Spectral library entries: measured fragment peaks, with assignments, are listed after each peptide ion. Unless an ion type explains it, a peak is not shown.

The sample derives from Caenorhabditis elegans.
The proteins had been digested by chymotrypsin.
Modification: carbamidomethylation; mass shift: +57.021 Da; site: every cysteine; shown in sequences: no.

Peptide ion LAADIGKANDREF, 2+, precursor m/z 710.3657
143.082 , 2.2 <internal AA>
157.134 , 15.9 <a2>
185.129 , 33.7 <b2>
187.072 , 2.0 <internal AD>
201.124 , 5.2 <internal DI-CO>
229.119 , 1.9 <internal DI>
256.166 , 6.9 <b3>
258.109 , 13.8 <internal AAD>
277.119 , 1.4 <y2-H2O>
299.209 , 1.8 <internal IGK>
300.156 , 3.5 <internal ADI>
343.199 , 4.3 <a4>
357.178 , 1.5 <internal ADIG>
371.194 , 29.0 <b4>
434.205 , 1.3 <y3-NH3>
456.283 , 4.7 <a5>
457.216 , 1.1 <internal ANDR>
460.223 , 4.3 <y8-NH3^2>
484.280 , 1.4 <b5>
566.259 , 4.1 <y4>
663.276 , 1.6 <y5-NH3>
680.302 , 13.4 <y5>
740.432 , 1.1 <b8>
751.340 , 39.4 <y6>
879.435 , 19.5 <y7>
918.445 , 2.0 <y8-H2O>
919.431 , 6.0 <y8-NH3>
936.456 , 100.0 <y8>
1032.515 , 1.8 <y9-NH3>
1049.540 , 37.6 <y9>
1147.543 , 3.0 <y10-NH3>
1164.567 , 20.9 <y10>
1217.594 , 1.1 <y11-H2O>
1235.605 , 24.9 <y11>
1306.642 , 14.7 <y12>
Probability: 0.99

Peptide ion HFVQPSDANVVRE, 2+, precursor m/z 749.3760
219.149 , 5.5 <internal FV-CO>
228.135 , 1.3 <internal VQ>
247.144 , 3.4 <internal FV>
257.140 , 55.2 <a2>
285.135 , 69.9 <b2>
300.120 , 2.0 <internal PSD>
304.162 , 2.6 <y2>
366.193 , 46.4 <b3-H2O>
371.156 , 2.2 <internal PSDA>
375.203 , 2.3 <internal FVQ>
384.204 , 18.8 <b3>
403.231 , 2.6 <y3>
484.268 , 4.3 <a4>
485.200 , 3.4 <internal PSDAN>
502.300 , 1.5 <y4>
512.262 , 12.3 <b4>
584.269 , 4.7 <internal PSDANV>
599.316 , 2.0 <y5-NH3>
616.343 , 2.6 <y5>
687.379 , 43.0 <y6>
802.407 , 4.4 <y7>
811.382 , 1.4 <b7>
889.438 , 6.2 <y8>
968.482 , 5.6 <y9-H2O>
986.492 , 100.0 <y9>
996.453 , 1.7 <b9>
1096.540 , 13.0 <y10-H2O>
1097.525 , 20.7 <y10-NH3>
1114.550 , 24.0 <y10>
1195.604 , 1.5 <y11-H2O>
1213.618 , 70.6 <y11>
1343.663 , 2.6 <y12-NH3>
1360.687 , 28.2 <y12>
Probability: 0.99

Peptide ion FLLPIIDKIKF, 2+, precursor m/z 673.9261
120.081 , 24.2 <immonium F>
166.086 , 2.2 <y1>
183.149 , 27.7 <internal LP-CO>
199.181 , 2.8 <internal LL-CO>
211.144 , 34.1 <internal LP>
227.176 , 1.6 <internal LL>
229.119 , 1.3 <internal ID>
233.165 , 100.0 <a2>
242.186 , 3.0 <internal KI>
244.130 , 9.1 <internal DK>
261.160 , 91.8 <b2>
277.155 , 1.8 <y2-NH3>
294.182 , 13.9 <y2>
324.229 , 14.3 <internal LLP>
342.202 , 1.3 <internal IID>
356.234 , 1.0 <b3-H2O>
357.214 , 15.2 <internal IDK>
370.281 , 2.8 <internal KIK>
374.245 , 1.9 <b3>
407.265 , 3.2 <y3>
437.313 , 2.1 <internal LLPI>
438.783 , 1.9 <y7^2>
439.256 , 24.1 <internal PIID>
470.298 , 17.4 <internal IIDK>
478.304 , 1.1 <y8-H2O^2>
485.309 , 3.5 <internal DKIK>
535.362 , 10.7 <y4>
543.850 , 2.3 <y9^2>
567.351 , 40.2 <internal PIIDK>
650.388 , 11.5 <y5>
680.435 , 52.9 <internal PIIDKI>
745.461 , 1.3 <y6-H2O>
763.472 , 25.3 <y6>
876.557 , 10.7 <y7>
955.600 , 3.3 <y8-H2O>
973.610 , 71.7 <y8>
1086.692 , 7.2 <y9>
Probability: 0.99

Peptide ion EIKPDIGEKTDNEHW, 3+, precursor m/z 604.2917
159.092 , 40.6 <immonium W>
171.113 , 11.8 <internal IG>
185.092 , 14.1 <internal PD-CO>
205.097 , 20.6 <y1>
213.087 , 72.8 <internal PD>
215.139 , 100.0 <a2>
243.134 , 10.2 <b2>
324.147 , 11.2 <y2-H2O>
326.172 , 21.7 <internal PDI>
341.183 , 11.0 <internal KPD>
342.157 , 59.0 <y2>
383.193 , 14.8 <internal PDIG>
565.301 , 42.5 <b5-H2O>
585.244 , 18.2 <y4>
640.332 , 33.2 <internal PDIGEK>
678.385 , 15.7 <b6-H2O>
700.273 , 36.3 <y5>
801.320 , 77.1 <y6>
864.451 , 12.3 <b8-H2O>
929.413 , 46.0 <y7>
1115.480 , 48.8 <y9>
1228.566 , 45.3 <y10>
1343.595 , 25.7 <y11>
1422.635 , 10.9 <y12-H2O>
1440.646 , 68.0 <y12>
1568.738 , 20.9 <y13>
Probability: 0.99